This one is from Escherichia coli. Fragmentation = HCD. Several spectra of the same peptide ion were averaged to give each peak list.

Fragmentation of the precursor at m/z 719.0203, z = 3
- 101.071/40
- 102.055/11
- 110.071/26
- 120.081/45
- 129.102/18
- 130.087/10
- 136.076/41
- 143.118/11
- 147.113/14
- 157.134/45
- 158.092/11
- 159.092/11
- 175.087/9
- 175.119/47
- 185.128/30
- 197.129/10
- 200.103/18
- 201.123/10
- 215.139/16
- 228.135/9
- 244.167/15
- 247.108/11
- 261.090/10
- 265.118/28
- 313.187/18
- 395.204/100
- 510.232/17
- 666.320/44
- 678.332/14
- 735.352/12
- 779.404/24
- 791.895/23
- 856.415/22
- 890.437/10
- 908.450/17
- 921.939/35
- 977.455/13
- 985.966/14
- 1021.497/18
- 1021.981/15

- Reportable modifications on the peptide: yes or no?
  Yes. To report: a sodium ion in place of a proton on E5.

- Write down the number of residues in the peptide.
  It contains 20 residues.

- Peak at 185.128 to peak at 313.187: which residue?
  The gap amounts to 128.059; the matching residue is glutamine (Q) at residue mass 128.059.

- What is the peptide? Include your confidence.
  - LAQMEINPGGTLELGVDYGR plus a sodium ion in place of a proton (+21.982 Da), site not determined (firm, 99%)

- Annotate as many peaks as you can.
  101.07 = imm(Q), 102.06 = imm(E), 136.08 = imm(Y), 157.13 = a2, 158.09 = y1-NH3, 175.12 = y1, 185.13 = b2, 197.13 = internal TL-H2O, 200.10 = internal AQ, 215.14 = internal TL, 228.14 = internal IN, 247.11 = y4-NH3^2, 265.12 = internal E(+21.98)I, 313.19 = b3, 395.20 = y3, 510.23 = y4, 666.32 = y6, 779.40 = y7, 856.42 = y16^2, 890.44 = y8-H2O, 908.45 = y8, 921.94 = y17^2, 977.46 = y18-NH3^2, 985.97 = y18^2

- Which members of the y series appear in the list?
  y1, y3, y4, y6, y7, y8, y16, y17 and y18.